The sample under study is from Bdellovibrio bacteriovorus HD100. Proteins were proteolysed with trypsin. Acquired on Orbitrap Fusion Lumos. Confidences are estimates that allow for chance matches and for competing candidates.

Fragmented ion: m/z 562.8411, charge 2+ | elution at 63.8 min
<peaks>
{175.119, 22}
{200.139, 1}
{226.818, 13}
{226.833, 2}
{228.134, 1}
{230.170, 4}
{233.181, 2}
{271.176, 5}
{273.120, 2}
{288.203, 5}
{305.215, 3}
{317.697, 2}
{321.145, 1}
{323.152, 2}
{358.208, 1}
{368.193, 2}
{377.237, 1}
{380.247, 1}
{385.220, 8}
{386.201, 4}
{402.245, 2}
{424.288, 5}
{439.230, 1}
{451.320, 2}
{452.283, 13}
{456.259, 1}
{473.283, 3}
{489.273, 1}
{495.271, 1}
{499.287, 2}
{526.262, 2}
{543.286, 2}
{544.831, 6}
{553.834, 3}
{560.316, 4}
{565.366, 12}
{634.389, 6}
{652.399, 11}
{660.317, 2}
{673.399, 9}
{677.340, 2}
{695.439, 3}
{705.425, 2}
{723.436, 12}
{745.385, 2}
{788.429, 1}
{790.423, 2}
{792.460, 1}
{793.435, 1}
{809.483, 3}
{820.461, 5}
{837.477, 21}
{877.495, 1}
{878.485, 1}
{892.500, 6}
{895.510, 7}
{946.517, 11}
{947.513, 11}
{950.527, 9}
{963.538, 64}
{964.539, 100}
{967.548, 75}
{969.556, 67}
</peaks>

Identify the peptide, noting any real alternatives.
[TMTpro]-FLSANIR (high, 99%)

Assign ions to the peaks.
175.119 y1
271.176 y2-17
273.120 internal-SAN
288.203 y2
305.215 cleaved tag
385.220 y3-17
386.201 internal-LSAN
402.245 y3
424.288 a1
452.283 b1
456.259 y4-17
473.283 y4
543.286 y5-17
553.834 prec-18(2+)
560.316 y5
565.366 b2
634.389 b3-18
652.399 b3
673.399 y6
695.439 a4
705.425 b4-18
723.436 b4
809.483 a5
837.477 b5

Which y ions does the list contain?
y1, y2, y3, y4, y5 and y6.

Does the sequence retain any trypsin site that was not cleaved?
No, none.